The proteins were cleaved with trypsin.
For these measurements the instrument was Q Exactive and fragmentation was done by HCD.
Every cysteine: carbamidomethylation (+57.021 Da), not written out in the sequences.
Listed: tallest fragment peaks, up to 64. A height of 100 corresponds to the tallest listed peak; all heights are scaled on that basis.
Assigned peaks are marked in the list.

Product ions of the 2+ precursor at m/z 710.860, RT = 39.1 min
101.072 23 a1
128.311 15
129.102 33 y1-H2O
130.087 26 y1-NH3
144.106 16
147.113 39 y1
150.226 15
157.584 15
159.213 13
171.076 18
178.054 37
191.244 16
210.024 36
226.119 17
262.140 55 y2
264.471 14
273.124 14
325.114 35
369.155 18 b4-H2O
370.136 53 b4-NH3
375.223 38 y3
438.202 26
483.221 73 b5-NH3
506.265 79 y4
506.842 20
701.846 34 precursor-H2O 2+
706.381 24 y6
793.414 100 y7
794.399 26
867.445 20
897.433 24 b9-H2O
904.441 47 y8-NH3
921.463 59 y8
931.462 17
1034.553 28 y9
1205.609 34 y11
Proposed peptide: QSGNIQSTVMLDK
Est. probability: 0.99
Not ruled out: nothing close
PTMs: none; Molecular formula: C58H101N17O22S; Calculated monoisotopic mass: 1419.7028 Da; Explained intensity: 68%; Bond coverage: 9 of 12; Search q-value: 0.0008; Measured neutral mass: 1419.705 Da; Specificity: one end was not made by the enzyme